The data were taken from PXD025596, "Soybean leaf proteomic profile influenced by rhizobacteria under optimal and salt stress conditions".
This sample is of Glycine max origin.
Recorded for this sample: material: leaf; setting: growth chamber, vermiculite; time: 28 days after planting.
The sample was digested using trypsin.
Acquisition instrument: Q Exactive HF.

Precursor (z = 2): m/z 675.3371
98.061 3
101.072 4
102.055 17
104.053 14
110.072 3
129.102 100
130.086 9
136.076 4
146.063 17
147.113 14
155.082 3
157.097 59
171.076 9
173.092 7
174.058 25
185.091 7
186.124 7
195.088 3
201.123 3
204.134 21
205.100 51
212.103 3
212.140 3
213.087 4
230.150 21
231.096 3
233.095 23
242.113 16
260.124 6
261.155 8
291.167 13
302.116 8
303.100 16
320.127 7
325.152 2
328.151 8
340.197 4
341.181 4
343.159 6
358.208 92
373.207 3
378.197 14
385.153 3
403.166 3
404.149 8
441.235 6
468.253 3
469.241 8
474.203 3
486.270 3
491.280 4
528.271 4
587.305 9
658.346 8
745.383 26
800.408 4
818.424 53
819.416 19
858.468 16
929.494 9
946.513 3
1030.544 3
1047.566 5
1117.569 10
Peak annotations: 147.11 y1 | 204.13 y2 | 261.16 y3 | 358.21 y4 | 486.27 y5 | 587.31 y6 | 658.35 y7 | 745.38 y8 | 858.47 y9 | 929.49 y10 | 1030.54 y11 | 1117.57 y12 | 233.10 b2 | 320.13 b3 | 129.10 y1-H2O | 130.09 y1-NH3 | 186.12 y2-H2O | 340.20 y4-H2O | 341.18 y4-NH3 | 469.24 y5-NH3 | 302.12 b3-H2O | 403.17 b4-H2O | 474.20 b5-H2O | 205.10 a2 | 155.08 internal PG | 173.09 internal TA | 201.12 internal LS | 212.10 internal PGG | 242.11 internal STA-H2O | 260.12 internal STA | 373.21 internal STAL | 101.07 imm Q | 104.05 imm M
Peptide: TMSTALSATQPGGK (firm, 99%)
Modifications: none
Theoretical neutral mass: 1348.6657 Da
Mass error: -4.5 ppm
Bond coverage: 12 of 13
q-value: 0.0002
Precursor neutral mass: 1348.660 Da